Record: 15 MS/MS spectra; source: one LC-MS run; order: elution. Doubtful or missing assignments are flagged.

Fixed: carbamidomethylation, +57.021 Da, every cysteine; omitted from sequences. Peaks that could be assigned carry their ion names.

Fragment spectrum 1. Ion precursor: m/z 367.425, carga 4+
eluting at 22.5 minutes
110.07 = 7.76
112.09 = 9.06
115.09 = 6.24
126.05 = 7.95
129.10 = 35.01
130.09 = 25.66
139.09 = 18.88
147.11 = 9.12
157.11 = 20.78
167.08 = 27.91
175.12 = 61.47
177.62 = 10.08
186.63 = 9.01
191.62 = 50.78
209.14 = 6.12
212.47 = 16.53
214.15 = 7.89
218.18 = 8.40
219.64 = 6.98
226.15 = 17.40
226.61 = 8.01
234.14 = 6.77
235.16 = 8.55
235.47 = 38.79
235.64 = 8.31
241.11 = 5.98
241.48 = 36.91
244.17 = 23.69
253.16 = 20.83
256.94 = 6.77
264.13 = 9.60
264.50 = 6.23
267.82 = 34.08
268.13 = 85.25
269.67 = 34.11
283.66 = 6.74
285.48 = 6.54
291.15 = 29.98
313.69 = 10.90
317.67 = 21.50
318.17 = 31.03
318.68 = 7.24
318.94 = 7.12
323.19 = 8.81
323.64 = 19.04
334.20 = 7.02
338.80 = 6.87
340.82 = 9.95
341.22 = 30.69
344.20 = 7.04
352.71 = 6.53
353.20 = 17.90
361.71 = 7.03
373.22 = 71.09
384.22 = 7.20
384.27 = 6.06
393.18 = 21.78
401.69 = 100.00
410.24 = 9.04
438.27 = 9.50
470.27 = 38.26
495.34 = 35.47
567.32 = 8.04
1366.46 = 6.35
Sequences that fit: unidentified

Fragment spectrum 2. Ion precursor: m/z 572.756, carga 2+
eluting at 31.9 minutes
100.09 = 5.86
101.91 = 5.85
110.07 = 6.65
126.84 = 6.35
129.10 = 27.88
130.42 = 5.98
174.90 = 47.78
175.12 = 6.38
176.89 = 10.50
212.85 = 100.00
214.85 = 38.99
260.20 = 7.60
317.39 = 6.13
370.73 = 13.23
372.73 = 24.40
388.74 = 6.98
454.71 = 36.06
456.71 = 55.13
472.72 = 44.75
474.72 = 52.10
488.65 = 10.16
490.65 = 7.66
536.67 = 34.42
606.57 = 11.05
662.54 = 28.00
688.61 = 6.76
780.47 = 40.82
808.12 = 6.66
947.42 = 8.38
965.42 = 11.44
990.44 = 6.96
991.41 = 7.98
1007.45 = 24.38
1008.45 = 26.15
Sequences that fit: none found

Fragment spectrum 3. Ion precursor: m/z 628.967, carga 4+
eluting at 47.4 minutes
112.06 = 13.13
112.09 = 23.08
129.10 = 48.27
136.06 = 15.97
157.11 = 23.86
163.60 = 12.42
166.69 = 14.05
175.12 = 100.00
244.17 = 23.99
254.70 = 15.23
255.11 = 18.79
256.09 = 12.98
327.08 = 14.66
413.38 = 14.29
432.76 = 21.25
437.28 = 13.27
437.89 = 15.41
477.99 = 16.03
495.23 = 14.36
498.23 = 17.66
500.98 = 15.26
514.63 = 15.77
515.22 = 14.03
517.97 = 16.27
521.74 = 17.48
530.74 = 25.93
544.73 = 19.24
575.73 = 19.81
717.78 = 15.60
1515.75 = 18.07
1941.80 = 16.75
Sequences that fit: none found

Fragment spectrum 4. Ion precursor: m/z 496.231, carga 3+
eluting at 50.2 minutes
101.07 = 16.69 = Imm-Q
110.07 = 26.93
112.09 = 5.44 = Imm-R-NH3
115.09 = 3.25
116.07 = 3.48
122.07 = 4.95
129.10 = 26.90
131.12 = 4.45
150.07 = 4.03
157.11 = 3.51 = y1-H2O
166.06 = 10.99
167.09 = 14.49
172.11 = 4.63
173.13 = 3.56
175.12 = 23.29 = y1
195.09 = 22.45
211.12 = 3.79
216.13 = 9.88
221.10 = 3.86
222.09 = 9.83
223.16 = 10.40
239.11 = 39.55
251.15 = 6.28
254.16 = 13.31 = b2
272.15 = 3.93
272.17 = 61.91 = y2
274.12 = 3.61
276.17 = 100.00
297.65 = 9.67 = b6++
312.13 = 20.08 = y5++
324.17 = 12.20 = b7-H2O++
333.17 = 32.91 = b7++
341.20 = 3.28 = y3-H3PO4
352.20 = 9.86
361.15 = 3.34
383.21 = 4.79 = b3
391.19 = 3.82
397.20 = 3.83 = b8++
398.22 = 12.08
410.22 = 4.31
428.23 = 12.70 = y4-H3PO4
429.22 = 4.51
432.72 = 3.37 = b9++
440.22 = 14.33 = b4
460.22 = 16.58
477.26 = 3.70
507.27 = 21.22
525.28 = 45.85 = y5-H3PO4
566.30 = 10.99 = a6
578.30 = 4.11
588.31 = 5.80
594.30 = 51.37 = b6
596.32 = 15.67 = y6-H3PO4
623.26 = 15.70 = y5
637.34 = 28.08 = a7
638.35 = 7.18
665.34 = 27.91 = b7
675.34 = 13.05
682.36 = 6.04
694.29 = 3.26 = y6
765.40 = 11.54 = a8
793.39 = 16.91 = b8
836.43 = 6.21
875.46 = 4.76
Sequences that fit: {"RPEGPGAQAPSS(+79.97)PR": "probable, 90%", "RPEGPGAQAPS(+79.97)SPR": "outside chance, 5%"}
Same sequence; the site is what is uncertain.
Modified residues: phosphorylation on S12 | Bond coverage: 9 of 13 | Order taken from the database: R1-P2, P5-G6, P10-S12

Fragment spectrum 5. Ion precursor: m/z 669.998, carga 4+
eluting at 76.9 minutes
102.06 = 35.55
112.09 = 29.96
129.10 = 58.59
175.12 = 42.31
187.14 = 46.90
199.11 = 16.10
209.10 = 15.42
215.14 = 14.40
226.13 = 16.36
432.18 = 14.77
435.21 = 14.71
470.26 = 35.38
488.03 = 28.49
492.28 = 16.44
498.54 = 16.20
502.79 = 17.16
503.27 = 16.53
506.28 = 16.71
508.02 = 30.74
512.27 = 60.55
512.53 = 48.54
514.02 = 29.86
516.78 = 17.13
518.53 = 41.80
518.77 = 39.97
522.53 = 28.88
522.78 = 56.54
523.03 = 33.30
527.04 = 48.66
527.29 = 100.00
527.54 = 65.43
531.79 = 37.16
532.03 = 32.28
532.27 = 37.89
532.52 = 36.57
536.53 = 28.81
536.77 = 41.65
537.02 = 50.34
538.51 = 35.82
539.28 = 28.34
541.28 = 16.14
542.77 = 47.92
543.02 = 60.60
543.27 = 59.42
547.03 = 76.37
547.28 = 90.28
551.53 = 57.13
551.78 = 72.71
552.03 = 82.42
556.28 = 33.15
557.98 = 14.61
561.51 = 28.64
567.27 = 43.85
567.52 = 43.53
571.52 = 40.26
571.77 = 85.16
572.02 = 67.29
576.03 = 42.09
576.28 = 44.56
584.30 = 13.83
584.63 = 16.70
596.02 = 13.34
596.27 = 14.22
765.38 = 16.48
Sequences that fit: no peptide assigned

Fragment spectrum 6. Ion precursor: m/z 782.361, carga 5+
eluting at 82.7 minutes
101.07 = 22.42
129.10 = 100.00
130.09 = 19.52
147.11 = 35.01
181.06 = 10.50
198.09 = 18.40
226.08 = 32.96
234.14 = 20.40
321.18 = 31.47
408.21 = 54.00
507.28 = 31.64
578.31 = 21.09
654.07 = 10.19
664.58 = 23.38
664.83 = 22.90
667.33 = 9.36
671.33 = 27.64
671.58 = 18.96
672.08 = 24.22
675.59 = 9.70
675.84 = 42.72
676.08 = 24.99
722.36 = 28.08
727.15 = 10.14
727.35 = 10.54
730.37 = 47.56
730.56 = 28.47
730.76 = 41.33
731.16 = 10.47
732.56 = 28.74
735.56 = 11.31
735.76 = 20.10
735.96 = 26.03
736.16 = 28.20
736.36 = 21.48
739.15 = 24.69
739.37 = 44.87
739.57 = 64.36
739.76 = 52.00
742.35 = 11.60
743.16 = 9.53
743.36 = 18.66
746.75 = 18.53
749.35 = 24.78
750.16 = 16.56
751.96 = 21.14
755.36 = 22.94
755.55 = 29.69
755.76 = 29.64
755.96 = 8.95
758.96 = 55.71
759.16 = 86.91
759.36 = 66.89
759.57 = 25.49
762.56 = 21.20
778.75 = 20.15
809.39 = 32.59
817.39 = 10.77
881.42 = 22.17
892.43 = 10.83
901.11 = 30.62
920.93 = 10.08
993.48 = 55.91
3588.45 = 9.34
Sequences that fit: none found

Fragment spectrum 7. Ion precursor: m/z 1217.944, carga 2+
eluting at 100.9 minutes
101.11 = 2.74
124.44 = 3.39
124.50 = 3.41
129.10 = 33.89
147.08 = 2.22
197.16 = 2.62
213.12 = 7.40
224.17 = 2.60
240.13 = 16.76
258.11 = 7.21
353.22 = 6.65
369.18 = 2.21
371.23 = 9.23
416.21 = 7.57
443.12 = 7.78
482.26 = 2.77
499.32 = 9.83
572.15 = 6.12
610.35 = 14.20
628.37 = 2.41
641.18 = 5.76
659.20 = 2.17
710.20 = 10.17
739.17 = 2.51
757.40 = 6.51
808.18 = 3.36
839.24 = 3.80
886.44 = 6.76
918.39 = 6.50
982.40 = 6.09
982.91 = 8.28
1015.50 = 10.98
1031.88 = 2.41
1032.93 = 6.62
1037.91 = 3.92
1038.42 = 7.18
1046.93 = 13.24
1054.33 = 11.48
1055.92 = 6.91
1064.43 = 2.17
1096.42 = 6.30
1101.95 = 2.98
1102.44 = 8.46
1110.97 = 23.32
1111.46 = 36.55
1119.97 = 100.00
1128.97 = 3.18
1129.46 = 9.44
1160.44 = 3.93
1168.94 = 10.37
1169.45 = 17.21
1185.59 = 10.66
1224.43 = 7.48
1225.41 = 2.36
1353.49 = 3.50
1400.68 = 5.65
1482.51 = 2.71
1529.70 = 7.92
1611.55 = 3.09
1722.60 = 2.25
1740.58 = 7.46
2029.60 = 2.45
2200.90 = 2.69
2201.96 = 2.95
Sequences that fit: unassigned

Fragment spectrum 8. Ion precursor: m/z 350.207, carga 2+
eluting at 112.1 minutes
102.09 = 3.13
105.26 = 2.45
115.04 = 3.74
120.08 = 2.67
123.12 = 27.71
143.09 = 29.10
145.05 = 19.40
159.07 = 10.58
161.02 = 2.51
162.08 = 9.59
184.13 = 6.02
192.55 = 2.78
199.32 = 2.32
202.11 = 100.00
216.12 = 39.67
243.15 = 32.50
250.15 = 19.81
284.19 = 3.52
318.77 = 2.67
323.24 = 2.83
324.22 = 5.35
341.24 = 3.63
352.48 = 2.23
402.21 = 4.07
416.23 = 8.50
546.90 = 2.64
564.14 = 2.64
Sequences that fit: no reliable match

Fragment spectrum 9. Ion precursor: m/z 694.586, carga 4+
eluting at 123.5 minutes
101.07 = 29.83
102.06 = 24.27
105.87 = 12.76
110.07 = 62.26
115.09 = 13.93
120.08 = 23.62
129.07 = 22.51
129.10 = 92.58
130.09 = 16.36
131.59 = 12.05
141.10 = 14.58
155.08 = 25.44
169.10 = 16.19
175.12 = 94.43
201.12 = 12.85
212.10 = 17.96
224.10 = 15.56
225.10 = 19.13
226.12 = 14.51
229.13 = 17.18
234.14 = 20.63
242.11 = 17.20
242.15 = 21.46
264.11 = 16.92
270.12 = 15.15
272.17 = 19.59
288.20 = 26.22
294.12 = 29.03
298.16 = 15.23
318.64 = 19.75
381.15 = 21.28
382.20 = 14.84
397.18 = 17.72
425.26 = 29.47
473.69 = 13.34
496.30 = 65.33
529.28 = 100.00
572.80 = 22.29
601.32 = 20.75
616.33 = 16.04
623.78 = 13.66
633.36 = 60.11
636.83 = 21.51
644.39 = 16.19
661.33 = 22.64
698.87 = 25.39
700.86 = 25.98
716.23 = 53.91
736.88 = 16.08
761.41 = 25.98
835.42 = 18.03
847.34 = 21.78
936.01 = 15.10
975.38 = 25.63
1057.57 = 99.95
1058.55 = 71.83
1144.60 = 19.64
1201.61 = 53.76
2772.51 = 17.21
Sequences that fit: none found

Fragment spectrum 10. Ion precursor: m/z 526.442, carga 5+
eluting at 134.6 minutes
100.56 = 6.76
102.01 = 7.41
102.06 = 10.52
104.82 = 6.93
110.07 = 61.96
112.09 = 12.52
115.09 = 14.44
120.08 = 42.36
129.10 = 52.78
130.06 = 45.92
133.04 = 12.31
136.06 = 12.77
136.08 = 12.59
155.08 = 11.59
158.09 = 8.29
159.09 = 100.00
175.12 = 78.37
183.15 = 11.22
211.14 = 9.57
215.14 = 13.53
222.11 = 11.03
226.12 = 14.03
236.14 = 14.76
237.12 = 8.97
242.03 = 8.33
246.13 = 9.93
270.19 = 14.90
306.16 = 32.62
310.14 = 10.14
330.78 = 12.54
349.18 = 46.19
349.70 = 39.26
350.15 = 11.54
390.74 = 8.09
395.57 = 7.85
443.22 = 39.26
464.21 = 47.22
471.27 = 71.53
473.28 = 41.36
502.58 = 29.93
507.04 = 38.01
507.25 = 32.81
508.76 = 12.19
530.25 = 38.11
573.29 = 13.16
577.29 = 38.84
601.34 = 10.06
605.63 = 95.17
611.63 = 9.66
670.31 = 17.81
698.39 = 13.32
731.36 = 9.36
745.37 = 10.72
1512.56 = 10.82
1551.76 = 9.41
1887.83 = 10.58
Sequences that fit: none found

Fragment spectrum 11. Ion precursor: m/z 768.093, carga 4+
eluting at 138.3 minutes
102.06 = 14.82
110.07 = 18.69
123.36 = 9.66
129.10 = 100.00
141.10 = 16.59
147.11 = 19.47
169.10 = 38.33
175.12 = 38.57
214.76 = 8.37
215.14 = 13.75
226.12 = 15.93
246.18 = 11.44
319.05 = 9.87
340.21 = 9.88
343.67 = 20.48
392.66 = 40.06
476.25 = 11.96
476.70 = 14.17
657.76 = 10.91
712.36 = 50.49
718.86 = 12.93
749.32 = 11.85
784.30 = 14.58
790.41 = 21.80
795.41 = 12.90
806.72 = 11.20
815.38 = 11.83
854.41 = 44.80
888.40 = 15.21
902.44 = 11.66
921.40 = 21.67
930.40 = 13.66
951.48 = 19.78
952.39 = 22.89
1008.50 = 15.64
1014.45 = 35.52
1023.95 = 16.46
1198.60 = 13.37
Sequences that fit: no peptide assigned

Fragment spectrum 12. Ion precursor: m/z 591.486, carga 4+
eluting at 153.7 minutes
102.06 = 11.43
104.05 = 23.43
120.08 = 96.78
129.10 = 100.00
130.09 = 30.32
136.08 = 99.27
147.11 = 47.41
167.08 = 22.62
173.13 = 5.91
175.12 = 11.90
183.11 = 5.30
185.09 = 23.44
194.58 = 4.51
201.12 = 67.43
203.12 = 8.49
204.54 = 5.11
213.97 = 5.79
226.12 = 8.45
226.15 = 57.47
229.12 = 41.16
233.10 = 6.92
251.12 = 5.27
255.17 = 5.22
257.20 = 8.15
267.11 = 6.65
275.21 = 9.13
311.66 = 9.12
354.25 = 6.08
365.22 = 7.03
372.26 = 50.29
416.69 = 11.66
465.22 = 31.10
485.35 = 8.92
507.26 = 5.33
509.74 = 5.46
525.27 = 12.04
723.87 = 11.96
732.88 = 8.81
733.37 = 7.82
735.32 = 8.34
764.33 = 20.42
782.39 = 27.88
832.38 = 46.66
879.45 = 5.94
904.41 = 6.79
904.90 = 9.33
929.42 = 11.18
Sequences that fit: unknown

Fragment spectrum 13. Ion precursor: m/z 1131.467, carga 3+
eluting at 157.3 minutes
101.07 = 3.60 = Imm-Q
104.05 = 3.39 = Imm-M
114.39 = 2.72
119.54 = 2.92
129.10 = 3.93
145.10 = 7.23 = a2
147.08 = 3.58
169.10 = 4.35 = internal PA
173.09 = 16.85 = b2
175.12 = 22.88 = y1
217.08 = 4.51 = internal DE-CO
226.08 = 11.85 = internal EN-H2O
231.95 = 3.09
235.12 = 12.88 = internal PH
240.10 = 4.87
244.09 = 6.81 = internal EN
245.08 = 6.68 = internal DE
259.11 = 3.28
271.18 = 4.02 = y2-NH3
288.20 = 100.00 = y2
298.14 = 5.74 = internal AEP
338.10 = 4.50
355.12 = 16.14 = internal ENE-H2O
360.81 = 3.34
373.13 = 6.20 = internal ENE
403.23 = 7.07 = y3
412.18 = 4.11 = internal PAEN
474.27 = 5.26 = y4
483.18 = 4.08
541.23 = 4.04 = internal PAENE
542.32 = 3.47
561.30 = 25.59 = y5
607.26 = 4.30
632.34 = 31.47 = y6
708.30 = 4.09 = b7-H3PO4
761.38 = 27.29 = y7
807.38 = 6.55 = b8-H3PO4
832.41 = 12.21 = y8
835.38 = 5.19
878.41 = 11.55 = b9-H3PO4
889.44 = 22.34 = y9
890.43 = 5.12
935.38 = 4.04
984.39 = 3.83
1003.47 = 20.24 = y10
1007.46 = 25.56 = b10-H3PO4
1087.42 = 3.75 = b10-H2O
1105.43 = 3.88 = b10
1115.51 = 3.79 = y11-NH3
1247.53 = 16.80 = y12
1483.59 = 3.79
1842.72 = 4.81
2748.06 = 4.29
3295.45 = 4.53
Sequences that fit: {"TAMST(+79.97)PHVAEPAENEQDEQDENGAEASADLR": "favoured, 65%", "TAMS(+79.97)TPHVAEPAENEQDEQDENGAEASADLR": "outside chance, 35%"}
Same sequence; the site is what is uncertain.

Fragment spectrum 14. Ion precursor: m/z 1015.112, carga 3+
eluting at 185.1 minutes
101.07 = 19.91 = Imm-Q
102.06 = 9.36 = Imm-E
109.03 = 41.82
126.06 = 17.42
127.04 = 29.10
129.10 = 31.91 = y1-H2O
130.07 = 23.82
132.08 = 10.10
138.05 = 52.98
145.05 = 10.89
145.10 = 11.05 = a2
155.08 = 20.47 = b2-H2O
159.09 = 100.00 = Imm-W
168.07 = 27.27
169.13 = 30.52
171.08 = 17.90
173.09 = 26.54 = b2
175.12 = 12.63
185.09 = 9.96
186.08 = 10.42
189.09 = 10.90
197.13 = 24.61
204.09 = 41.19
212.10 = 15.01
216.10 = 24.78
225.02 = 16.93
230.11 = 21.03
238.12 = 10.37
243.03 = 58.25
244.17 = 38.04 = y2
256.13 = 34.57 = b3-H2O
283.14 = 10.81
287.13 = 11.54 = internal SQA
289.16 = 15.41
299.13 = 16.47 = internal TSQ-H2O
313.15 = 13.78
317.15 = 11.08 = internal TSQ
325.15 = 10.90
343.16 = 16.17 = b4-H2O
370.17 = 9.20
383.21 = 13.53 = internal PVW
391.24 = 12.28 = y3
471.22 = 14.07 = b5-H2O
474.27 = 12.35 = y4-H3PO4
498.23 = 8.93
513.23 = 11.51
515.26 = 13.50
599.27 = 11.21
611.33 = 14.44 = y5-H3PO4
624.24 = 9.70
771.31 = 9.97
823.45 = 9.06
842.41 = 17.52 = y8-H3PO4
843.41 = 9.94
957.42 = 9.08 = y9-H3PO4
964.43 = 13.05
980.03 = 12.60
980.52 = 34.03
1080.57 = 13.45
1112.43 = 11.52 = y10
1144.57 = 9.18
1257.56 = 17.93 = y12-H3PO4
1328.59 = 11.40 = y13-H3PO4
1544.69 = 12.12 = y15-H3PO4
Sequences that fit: {"ATTSQATQTEPVWSEAGWGDSGSHT(+79.97)FPK": "favoured, 80%"}

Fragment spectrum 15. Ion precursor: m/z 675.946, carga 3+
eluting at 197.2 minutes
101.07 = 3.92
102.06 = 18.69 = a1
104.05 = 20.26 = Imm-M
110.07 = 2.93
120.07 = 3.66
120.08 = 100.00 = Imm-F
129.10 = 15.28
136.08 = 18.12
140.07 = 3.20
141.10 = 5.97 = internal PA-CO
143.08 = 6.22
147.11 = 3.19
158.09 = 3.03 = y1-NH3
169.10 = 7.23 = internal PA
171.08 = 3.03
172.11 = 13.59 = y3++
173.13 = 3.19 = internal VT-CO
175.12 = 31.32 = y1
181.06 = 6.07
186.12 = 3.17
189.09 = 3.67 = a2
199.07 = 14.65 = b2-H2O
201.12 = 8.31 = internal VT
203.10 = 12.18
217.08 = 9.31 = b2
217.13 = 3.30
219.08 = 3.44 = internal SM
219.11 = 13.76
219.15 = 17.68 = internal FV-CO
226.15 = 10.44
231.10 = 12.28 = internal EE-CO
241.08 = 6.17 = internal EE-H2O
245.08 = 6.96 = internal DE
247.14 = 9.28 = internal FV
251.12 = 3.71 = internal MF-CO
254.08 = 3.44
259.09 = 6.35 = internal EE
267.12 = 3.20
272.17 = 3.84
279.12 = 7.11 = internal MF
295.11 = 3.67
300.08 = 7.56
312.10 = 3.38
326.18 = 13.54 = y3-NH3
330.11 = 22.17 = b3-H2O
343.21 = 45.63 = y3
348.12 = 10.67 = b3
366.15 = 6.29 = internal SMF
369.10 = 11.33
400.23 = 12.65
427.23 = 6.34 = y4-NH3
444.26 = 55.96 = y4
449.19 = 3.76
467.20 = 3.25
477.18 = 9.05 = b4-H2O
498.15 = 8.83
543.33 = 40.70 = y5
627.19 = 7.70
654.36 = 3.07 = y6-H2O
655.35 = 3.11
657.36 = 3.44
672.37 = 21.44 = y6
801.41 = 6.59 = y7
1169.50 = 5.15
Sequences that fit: {"ESMFVFS(+79.97)SDDEEVTPAR": "favoured, 65%", "ESMFVFSS(+79.97)DDEEVTPAR": "outside chance, 35%"}
Same sequence; the site is what is uncertain.

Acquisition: Material from Homo sapiens was analysed. Conditions of this sample: health: multiple myeloma; strain: MM.1S; extract: phosphopeptide enrichment (Fe3+-IMAC). Proteolysis: trypsin. MS/MS on Q Exactive Plus, fragmentation by HCD.